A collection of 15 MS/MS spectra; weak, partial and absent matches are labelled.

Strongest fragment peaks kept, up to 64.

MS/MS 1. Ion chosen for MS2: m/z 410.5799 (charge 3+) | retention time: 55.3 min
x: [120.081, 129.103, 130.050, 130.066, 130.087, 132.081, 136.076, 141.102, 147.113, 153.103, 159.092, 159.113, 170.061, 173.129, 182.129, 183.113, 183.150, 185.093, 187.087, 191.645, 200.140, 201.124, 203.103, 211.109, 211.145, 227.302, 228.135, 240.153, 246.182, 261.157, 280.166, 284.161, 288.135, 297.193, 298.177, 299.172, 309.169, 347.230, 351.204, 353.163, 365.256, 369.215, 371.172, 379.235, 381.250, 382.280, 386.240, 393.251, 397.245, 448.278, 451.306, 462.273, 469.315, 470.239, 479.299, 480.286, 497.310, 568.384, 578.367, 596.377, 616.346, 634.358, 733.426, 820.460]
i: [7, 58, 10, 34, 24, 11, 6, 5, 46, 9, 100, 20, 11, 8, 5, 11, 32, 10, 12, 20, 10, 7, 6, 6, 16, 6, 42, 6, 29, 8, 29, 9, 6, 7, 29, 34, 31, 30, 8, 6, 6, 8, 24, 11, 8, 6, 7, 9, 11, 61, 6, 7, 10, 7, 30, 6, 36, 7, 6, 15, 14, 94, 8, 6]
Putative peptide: KAPISVWTTVK, confident
Explained intensity: 70%
Fragment ions: 129.103 = y1-18, 130.087 = y1-17, 147.113 = y1, 159.092 = W immonium, 173.129 = IS-28 internal, 182.129 = b2-18, 183.113 = b2-17, 183.150 = PI-28 internal, 185.093 = TT-18 internal, 200.140 = b2, 201.124 = IS internal, 203.103 = TT internal, 211.145 = PI internal, 240.153 = b5-18^2, 246.182 = y2, 280.166 = b3-17, 288.135 = WT internal, 297.193 = b3, 298.177 = PIS internal, 309.169 = y5-17^2, 347.230 = y3, 369.215 = APIS internal, 393.251 = b4-17, 397.245 = PISV internal, 448.278 = y4, 469.315 = a5, 479.299 = b5-18, 480.286 = b5-17, 497.310 = b5, 568.384 = a6, 578.367 = b6-18, 596.377 = b6, 616.346 = y5-18, 634.358 = y5, 733.426 = y6, 820.460 = y7

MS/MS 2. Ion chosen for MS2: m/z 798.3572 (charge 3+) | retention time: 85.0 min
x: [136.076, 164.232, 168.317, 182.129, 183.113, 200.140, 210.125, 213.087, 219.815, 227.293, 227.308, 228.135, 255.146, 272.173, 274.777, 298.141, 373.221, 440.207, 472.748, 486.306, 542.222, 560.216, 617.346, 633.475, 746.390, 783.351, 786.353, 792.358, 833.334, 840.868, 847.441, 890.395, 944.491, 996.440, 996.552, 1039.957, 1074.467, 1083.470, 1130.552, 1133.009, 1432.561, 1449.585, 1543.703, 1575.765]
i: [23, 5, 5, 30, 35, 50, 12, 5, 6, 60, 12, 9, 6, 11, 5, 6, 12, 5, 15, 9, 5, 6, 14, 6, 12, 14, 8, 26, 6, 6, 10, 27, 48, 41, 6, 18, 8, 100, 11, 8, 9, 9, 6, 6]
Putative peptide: QVSSPDVDYSYGEPTEMLTPR + a sodium ion in place of a proton (+21.982 Da) (site open), fairly confident
Protein: Sucrose-phosphate synthase 1 (SPS1, Q94BT0)
Fragment ions: 136.076 = Y immonium, 200.140 = a2, 210.125 = b2-18, 213.087 = PD internal, 228.135 = b2, 255.146 = y2-17, 272.173 = y2, 298.141 = b3-17, 373.221 = y3, 472.748 = y8^2, 486.306 = y4, 617.346 = y5, 746.390 = y6, 792.358 = precursor-18^3, 833.334 = b8-17, 840.868 = y14^2, 847.441 = y7, 890.395 = y15^2, 944.491 = y8, 996.440 = y17^2, 1039.957 = y18^2, 1074.467 = y19-18^2, 1083.470 = y19^2, 1130.552 = y10, 1133.009 = y20^2, 1432.561 = b13-17, 1449.585 = b13, 1543.703 = y13

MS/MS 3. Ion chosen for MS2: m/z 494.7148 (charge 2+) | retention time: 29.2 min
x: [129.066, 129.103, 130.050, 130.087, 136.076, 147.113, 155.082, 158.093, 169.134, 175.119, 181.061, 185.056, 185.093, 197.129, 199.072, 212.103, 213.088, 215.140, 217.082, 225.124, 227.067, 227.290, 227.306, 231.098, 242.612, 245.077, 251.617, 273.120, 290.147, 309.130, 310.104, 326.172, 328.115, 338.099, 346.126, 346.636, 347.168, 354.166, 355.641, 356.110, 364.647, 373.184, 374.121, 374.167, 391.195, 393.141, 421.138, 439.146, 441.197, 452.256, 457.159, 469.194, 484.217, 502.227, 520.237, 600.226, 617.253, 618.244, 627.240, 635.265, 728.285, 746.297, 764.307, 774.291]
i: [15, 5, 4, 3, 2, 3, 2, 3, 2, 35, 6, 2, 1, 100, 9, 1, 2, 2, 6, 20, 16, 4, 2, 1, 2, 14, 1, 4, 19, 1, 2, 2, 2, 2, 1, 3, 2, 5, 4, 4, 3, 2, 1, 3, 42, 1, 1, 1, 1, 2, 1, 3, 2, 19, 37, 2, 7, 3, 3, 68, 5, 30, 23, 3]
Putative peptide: EIE[-18.0106]DETDR, tentative; or EIEDE[-18.0106]TDR, doubtful; or E[-18.0106]IEDETDR, doubtful; or EIED[-18.0106]ETDR, doubtful
The site of the modification is ambiguous.
Fragment ions (best match): 158.093 = y1-17, 175.119 = y1, 199.072 = E[-18.0106]D-28 internal, 213.088 = ET-18 internal, 215.140 = a2, 217.082 = TD internal, 225.124 = b2-18, 227.067 = E[-18.0106]D internal, 231.098 = ET internal, 245.077 = DE internal, 251.617 = y4-18^2, 273.120 = y2-17, 290.147 = y2, 309.130 = y5-18^2, 326.172 = a3, 328.115 = DET-18 internal, 338.099 = E[-18.0106]DE-18 internal, 346.126 = DET internal, 354.166 = b3, 356.110 = E[-18.0106]DE internal, 364.647 = y6-18^2, 373.184 = y3-18, 374.167 = y3-17, 391.195 = y3, 441.197 = a4, 457.159 = E[-18.0106]DET internal, 469.194 = b4, 502.227 = y4-18, 520.237 = y4, 617.253 = y5-18, 618.244 = y5-17, 635.265 = y5, 728.285 = y6-18, 746.297 = y6

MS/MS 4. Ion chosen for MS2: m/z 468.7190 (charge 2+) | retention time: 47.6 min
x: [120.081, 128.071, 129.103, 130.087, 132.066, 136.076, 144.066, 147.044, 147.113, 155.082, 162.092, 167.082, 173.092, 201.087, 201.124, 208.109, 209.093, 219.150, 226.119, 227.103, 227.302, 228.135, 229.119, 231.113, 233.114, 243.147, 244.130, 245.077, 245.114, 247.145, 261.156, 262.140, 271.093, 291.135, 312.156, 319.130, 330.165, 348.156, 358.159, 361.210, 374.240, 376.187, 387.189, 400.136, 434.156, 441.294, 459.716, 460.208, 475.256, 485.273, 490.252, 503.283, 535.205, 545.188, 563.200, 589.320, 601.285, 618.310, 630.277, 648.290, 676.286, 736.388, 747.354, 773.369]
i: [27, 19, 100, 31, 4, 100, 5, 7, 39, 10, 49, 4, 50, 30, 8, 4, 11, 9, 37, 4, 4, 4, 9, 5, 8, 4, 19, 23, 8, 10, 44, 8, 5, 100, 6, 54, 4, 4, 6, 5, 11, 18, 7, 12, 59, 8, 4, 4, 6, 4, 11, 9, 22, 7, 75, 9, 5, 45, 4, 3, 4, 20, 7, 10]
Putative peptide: [+26.0157]-YEDEINK, fairly confident
Explained intensity: 67%
Fragment ions: 129.103 = y1-18, 130.087 = y1-17, 136.076 = Y immonium, 147.113 = y1, 162.092 = a1, 228.135 = IN internal, 243.147 = y2-18, 244.130 = y2-17, 245.077 = ED internal, 261.156 = y2, 291.135 = a2, 319.130 = b2, 358.159 = DEI internal, 374.240 = y3, 434.156 = b3, 459.716 = precursor-18^2, 460.208 = precursor-17^2, 485.273 = y4-18, 503.283 = y4, 535.205 = a4, 545.188 = b4-18, 563.200 = b4, 601.285 = y5-17, 618.310 = y5, 648.290 = a5, 676.286 = b5, 747.354 = y6

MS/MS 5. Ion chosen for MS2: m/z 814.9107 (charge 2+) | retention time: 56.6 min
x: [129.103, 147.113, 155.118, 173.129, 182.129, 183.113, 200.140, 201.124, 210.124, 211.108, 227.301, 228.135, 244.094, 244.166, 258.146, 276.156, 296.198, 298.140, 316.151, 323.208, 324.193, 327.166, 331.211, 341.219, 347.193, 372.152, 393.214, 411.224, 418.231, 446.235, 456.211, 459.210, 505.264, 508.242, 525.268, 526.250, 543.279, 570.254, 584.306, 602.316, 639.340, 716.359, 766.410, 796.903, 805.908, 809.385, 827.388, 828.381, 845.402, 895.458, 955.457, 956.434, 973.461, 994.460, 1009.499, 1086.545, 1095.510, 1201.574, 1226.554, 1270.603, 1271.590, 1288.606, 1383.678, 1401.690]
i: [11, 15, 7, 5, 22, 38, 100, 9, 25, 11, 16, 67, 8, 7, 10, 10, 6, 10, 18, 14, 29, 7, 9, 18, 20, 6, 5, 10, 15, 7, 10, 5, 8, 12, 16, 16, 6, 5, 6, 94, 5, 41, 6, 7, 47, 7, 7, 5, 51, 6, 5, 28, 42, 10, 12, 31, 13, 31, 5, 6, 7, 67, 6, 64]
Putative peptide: QVLSDLQENPSAAQ[+0.9840]K, confident
Explained intensity: 88%
Fragment ions: 129.103 = y1-18, 147.113 = y1, 173.129 = LS-28 internal, 183.113 = LS-18 internal, 200.140 = a2, 201.124 = LS internal, 210.124 = b2-18, 211.108 = b2-17, 228.135 = b2, 244.094 = EN internal, 258.146 = y2-18, 276.156 = y2, 298.140 = LSD-18 internal, 316.151 = LSD internal, 323.208 = b3-18, 324.193 = b3-17, 327.166 = PSAA internal, 341.219 = b3, 347.193 = y3, 372.152 = QEN internal, 411.224 = b4-17, 418.231 = y4, 456.211 = PSAAQ[+0.9840] internal, 505.264 = y5, 525.268 = b5-18, 526.250 = b5-17, 543.279 = b5, 584.306 = y6-18, 602.316 = y6, 639.340 = b6-17, 716.359 = y7, 766.410 = b7-18, 805.908 = precursor-18^2, 827.388 = y8-18, 828.381 = y8-17, 845.402 = y8, 895.458 = b8-18, 955.457 = y9-18, 956.434 = y9-17, 973.461 = y9, 1009.499 = b9-18, 1086.545 = y10, 1201.574 = y11, 1270.603 = y12-18, 1271.590 = y12-17, 1288.606 = y12, 1383.678 = y13-18, 1401.690 = y13

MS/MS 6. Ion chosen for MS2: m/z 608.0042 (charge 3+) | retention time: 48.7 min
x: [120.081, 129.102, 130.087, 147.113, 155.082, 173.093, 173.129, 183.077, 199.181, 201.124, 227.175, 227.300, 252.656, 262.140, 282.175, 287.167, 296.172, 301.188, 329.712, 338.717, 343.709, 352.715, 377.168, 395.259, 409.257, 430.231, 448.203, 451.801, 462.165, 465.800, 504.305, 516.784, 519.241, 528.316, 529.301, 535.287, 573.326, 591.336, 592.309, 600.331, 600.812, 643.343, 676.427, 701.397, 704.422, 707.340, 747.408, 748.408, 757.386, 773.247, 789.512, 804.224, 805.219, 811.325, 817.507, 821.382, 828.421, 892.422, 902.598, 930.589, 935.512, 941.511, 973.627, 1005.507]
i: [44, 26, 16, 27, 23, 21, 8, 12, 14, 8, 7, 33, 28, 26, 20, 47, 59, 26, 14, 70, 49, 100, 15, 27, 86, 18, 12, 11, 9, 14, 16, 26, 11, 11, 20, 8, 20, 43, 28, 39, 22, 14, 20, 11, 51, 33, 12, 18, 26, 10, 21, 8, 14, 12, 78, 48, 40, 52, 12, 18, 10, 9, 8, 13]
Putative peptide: RPIHSILIANN[+0.9840]GM[+15.9949]AAVK, confident
Explained intensity: 64%
Fragment ions: 129.102 = y1-18, 130.087 = y1-17, 147.113 = y1, 173.129 = SI-28 internal, 199.181 = IL-28 internal, 201.124 = SI internal, 227.175 = IL internal, 252.656 = b4^2, 287.167 = b5-18^2, 296.172 = b5^2, 343.709 = b6-18^2, 352.715 = b6^2, 409.257 = b7^2, 465.800 = b8^2, 504.305 = b4, 528.316 = y6-64, 535.287 = y5, 573.326 = b5-18, 591.336 = b5, 592.309 = y6, 643.343 = y7-64, 676.427 = a6, 704.422 = b6, 707.340 = y7, 757.386 = y8-64, 789.512 = a7, 817.507 = b7, 821.382 = y8, 828.421 = y9-64, 892.422 = y9, 902.598 = a8, 930.589 = b8, 941.511 = y10-64, 1005.507 = y10

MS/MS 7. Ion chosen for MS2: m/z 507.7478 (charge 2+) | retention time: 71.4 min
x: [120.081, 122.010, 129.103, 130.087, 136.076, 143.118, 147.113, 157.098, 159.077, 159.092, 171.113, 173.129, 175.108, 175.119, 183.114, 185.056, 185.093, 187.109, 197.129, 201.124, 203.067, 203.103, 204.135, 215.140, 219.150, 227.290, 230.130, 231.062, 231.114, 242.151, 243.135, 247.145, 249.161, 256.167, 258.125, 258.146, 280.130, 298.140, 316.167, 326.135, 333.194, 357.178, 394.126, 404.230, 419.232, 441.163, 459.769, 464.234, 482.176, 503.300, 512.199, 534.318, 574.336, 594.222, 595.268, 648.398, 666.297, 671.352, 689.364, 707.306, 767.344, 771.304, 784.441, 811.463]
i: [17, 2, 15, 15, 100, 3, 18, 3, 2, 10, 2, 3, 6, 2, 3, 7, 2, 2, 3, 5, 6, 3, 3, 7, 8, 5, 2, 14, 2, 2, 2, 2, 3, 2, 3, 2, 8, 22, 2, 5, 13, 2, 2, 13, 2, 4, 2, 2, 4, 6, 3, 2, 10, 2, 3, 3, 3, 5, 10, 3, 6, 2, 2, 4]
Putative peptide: DDID[-18.0106]AVAWK, tentative
Fragment ions: 129.103 = y1-18, 130.087 = y1-17, 147.113 = y1, 159.092 = W immonium, 203.067 = a2, 231.062 = b2, 242.151 = AVA internal, 316.167 = y2-17, 326.135 = b3-18, 333.194 = y2, 404.230 = y3, 441.163 = b4, 503.300 = y4, 512.199 = b5, 574.336 = y5, 671.352 = y6, 784.441 = y7

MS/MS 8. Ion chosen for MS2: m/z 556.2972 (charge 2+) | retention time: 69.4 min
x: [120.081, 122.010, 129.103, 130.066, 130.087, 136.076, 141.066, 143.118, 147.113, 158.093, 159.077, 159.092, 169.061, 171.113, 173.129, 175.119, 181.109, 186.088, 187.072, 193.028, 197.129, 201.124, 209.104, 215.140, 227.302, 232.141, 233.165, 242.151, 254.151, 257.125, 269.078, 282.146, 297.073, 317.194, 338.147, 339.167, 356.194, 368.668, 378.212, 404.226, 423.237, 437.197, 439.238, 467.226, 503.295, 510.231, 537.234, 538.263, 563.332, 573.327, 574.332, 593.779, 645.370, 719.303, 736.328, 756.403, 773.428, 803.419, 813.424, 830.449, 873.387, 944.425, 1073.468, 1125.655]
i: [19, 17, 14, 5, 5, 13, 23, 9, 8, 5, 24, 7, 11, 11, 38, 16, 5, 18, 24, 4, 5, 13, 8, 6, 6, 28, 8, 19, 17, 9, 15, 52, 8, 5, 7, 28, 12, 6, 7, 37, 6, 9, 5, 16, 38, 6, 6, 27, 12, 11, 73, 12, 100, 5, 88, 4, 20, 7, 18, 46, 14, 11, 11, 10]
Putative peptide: AN[-17.0265]LGQAAVSAAR, tentative
Fragment ions: 141.066 = a2, 143.118 = LG-28 internal, 158.093 = y1-17, 159.077 = SA internal, 169.061 = b2, 171.113 = LG internal, 175.119 = y1, 186.088 = GQ internal, 242.151 = AAV internal, 254.151 = a3, 257.125 = GQA internal, 282.146 = b3, 317.194 = y3, 339.167 = b4, 378.212 = y8-18^2, 404.226 = y4, 467.226 = b5, 503.295 = y5, 538.263 = b6, 574.332 = y6, 645.370 = y7, 756.403 = y8-17, 773.428 = y8, 813.424 = y9-17, 830.449 = y9

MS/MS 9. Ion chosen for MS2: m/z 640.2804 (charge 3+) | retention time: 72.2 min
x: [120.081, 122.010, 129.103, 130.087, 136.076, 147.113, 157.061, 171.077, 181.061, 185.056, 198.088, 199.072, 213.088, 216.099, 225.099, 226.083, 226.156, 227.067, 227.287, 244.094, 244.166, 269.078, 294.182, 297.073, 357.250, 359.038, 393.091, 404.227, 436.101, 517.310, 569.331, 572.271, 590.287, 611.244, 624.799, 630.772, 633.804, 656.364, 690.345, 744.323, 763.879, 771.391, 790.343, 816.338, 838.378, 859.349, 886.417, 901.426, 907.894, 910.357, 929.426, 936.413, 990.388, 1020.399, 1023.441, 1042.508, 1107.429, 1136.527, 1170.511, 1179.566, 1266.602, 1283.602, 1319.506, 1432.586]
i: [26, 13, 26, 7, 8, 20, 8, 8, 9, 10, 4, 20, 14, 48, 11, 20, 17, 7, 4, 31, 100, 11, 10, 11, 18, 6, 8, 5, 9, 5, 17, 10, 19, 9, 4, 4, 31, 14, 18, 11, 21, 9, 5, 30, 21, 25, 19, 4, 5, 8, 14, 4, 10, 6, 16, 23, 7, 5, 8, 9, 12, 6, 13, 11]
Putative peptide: NEC[+45.9877]FLSHK[+27.9949]DDSPDLPK, fairly confident
Explained intensity: 64%; Protein: Albumin (ALB, P02769)
Fragment ions: 120.081 = F immonium, 129.103 = y1-18, 130.087 = y1-17, 147.113 = y1, 213.088 = PD internal, 216.099 = a2, 225.099 = SH internal, 226.083 = b2-18, 226.156 = y2-18, 227.067 = b2-17, 244.094 = b2, 244.166 = y2, 269.078 = C[+45.9877]F-28 internal, 297.073 = C[+45.9877]F internal, 357.250 = y3, 393.091 = b3, 569.331 = y5, 590.287 = y10^2, 624.799 = y11-18^2, 633.804 = y11^2, 656.364 = y6, 690.345 = y12^2, 763.879 = y13^2, 771.391 = y7, 838.378 = y14^2, 886.417 = y8, 1042.508 = y9, 1179.566 = y10, 1266.602 = y11

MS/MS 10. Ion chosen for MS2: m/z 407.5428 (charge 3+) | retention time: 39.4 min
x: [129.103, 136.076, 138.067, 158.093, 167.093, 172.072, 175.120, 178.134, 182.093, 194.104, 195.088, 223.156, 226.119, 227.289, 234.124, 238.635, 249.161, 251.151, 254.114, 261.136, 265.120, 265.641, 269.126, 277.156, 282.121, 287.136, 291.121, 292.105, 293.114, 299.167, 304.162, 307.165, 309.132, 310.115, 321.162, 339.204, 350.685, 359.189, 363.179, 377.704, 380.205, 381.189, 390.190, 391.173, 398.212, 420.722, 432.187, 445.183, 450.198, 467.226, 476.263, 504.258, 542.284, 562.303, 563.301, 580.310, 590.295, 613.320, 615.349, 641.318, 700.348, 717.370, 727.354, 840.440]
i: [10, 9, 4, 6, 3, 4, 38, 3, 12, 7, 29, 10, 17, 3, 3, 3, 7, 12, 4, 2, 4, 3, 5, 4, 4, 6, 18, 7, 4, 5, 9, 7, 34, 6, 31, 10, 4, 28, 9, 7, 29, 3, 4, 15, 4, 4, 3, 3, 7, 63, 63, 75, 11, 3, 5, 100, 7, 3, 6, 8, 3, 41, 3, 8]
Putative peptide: none found

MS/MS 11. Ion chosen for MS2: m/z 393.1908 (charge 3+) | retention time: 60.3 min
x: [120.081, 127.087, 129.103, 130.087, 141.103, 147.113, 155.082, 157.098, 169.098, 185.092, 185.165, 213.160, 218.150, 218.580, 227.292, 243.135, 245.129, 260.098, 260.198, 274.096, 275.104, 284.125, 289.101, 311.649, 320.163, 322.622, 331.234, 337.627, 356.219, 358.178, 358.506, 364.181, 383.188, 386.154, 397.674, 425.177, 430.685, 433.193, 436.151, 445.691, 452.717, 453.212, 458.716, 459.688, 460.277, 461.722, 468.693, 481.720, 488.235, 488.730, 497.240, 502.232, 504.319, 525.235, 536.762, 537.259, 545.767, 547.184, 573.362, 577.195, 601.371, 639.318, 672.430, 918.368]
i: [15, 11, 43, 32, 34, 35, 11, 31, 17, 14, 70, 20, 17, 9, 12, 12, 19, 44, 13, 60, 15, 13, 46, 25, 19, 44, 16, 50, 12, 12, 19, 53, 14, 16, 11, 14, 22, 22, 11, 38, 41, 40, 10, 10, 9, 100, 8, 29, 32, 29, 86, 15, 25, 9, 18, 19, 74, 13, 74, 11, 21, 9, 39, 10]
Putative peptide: SPAPGEPPFIK and a calcium ion in place of two protons (+37.947 Da), position not fixed by the fragments, fairly confident
Fragment ions: 120.081 = F immonium, 129.103 = y1-18, 130.087 = y1-17, 147.113 = y1, 157.098 = a2, 185.092 = b2, 260.198 = y2, 364.181 = y10^3, 452.717 = y8-18^2, 453.212 = y8-17^2, 461.722 = y8^2, 488.235 = y9-18^2, 488.730 = y9-17^2, 497.240 = y9^2, 504.319 = y4, 536.762 = y10-18^2, 537.259 = y10-17^2, 545.767 = y10^2, 577.195 = b6, 601.371 = y5, 918.368 = b9

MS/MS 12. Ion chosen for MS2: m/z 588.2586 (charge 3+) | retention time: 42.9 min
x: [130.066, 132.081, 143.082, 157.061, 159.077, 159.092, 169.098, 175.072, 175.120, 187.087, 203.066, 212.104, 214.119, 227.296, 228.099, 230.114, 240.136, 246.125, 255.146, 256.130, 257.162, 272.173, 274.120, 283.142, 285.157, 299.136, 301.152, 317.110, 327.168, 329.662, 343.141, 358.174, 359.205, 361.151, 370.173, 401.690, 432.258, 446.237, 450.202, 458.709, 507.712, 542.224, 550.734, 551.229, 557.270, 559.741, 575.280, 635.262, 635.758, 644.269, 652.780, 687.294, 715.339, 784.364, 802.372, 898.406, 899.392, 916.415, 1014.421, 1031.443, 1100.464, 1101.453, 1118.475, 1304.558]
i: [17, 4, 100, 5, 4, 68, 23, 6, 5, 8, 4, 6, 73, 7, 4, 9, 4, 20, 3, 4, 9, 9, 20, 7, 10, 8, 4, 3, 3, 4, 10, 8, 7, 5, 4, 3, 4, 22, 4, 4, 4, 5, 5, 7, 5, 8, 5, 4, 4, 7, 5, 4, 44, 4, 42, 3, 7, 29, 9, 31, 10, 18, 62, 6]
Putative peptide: AAAASSWSDNSGT[-18.0106]ESSPR, fairly confident
Explained intensity: 88%
Fragment ions: 143.082 = b2, 157.061 = SS-18 internal, 159.077 = AS internal, 159.092 = W immonium, 175.072 = SS internal, 175.120 = y1, 203.066 = SD internal, 212.104 = AAS-18 internal, 214.119 = b3, 228.099 = SGT[-18.0106] internal, 230.114 = AAS internal, 246.125 = SW-28 internal, 255.146 = y2-17, 257.162 = a4, 272.173 = y2, 274.120 = SW internal, 285.157 = b4, 301.152 = AAAS internal, 317.110 = SDN internal, 329.662 = y6^2, 343.141 = SSW-18 internal, 358.174 = y7^2, 359.205 = y3, 361.151 = SSW internal, 401.690 = y8^2, 446.237 = y4, 450.202 = y9-17^2, 458.709 = y9^2, 507.712 = y10-17^2, 550.734 = y11-18^2, 551.229 = y11-17^2, 557.270 = y5-18, 559.741 = y11^2, 575.280 = y5, 644.269 = y12-17^2, 652.780 = y12^2, 687.294 = y13-18^2, 715.339 = y7, 784.364 = y8-18, 802.372 = y8, 898.406 = y9-18, 899.392 = y9-17, 916.415 = y9, 1014.421 = y10-17, 1031.443 = y10, 1100.464 = y11-18, 1101.453 = y11-17, 1118.475 = y11, 1304.558 = y12

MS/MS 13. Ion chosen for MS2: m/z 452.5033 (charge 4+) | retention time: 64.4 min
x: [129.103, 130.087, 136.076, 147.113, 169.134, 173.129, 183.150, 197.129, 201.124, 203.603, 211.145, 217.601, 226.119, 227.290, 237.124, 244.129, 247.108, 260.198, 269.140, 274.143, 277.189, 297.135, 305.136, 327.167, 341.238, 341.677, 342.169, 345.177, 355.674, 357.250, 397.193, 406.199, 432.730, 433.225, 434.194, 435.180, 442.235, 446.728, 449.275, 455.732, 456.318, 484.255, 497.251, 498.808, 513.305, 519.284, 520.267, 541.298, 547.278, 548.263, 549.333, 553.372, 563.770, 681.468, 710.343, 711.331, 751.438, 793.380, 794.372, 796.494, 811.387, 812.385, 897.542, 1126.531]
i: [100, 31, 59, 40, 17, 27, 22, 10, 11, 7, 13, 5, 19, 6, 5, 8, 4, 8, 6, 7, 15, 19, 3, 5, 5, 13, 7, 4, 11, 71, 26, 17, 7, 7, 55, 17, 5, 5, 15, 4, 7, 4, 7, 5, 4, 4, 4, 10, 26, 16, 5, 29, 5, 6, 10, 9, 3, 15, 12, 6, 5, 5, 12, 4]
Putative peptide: QWHLYT[-18.0106]VTDKPVPIK, tentative
Fragment ions: 129.103 = y1-18, 130.087 = y1-17, 136.076 = Y immonium, 147.113 = y1, 169.134 = PV-28 internal, 173.129 = VT-28 internal, 183.150 = PI-28 internal, 197.129 = PV internal, 201.124 = VT internal, 211.145 = PI internal, 217.601 = b3-18^2, 244.129 = DK internal, 247.108 = YT[-18.0106] internal, 260.198 = y2, 274.143 = b4-18^2, 277.189 = y5^2, 297.135 = b2-18, 327.167 = TDK-18 internal, 341.238 = y6^2, 345.177 = TDK internal, 355.674 = b5-18^2, 357.250 = y3, 397.193 = b6-18^2, 406.199 = b6^2, 434.194 = b3-18, 435.180 = b3-17, 446.728 = b7-18^2, 449.275 = y8^2, 455.732 = b7^2, 456.318 = y4, 484.255 = b12^3, 497.251 = b8-18^2, 498.808 = y9^2, 547.278 = b4-18, 548.263 = b4-17, 553.372 = y5, 563.770 = b9^2, 681.468 = y6, 710.343 = b5-18, 711.331 = b5-17, 793.380 = b6-18, 796.494 = y7, 811.387 = b6, 812.385 = b6 iso1, 897.542 = y8, 1126.531 = b9

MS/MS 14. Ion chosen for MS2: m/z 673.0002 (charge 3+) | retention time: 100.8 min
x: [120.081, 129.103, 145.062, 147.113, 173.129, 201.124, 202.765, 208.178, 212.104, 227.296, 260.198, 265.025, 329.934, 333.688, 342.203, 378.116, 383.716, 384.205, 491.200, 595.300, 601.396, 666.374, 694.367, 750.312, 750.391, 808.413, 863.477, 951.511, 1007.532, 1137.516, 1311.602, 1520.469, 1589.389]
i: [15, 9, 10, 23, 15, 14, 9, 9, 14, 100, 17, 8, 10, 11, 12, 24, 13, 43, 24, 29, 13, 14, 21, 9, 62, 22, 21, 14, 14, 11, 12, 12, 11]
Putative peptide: VFHPNVNSN[+0.9840]GSIC[+45.9877]LDILK, fairly confident
Explained intensity: 64%; Protein: Ubiquitin-conjugating enzyme E2 28 (UBC28, Q94F47)
Fragment ions: 120.081 = F immonium, 129.103 = y1-18, 145.062 = GS internal, 147.113 = y1, 173.129 = SI-28 internal, 201.124 = SI internal, 212.104 = PN internal, 260.198 = y2, 342.203 = LDI internal, 378.116 = C[+45.9877]LD internal, 384.205 = b3, 491.200 = IC[+45.9877]LD internal, 595.300 = b5, 601.396 = y5, 666.374 = a6, 694.367 = b6, 750.391 = y6, 808.413 = b7, 863.477 = y7, 1007.532 = y9

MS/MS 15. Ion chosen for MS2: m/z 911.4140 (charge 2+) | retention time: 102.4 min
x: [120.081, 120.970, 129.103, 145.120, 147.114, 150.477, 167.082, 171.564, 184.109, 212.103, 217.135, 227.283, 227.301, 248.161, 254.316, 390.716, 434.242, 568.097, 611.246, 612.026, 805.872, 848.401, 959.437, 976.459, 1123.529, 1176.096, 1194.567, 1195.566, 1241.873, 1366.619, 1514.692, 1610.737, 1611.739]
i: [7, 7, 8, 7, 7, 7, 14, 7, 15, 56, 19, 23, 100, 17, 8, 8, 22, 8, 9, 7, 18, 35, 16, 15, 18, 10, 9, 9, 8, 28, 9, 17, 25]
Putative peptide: PNPFGDAFQGPEMWTK, confident
Explained intensity: 58%
Fragment ions: 120.081 = F immonium, 129.103 = y1-18, 147.114 = y1, 184.109 = a2, 212.103 = b2, 248.161 = y2, 434.242 = y3, 611.246 = b6-17, 805.872 = y14^2, 848.401 = y7, 959.437 = y8-17, 976.459 = y8, 1123.529 = y9, 1194.567 = y10, 1195.566 = y10 iso1, 1366.619 = y12, 1610.737 = y14, 1611.739 = y14 iso1

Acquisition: Origin (species): Arabidopsis thaliana. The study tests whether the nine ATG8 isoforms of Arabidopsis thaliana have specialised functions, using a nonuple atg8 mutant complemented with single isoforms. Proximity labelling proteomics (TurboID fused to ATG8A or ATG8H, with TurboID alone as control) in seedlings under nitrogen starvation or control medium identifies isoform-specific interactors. Seedlings in ½ MS or nitrogen-free ½ MS overnight, 50 µM biotin 1 h; streptavidin pull-down, on-bead trypsin digestion; nanoLC C18 120 min gradient, Orbitrap Exploris 480 DDA with FAIMS (CV −45/−60/−75 V). Conditions of this sample: strain: Col-0; material: seedlings, 7-day-old; extract: streptavidin pull-down of biotinylated proteins, on-bead trypsin digest. Proteins were digested with trypsin. The mass spectrometer used was Orbitrap Exploris 480, with HCD as the fragmentation method.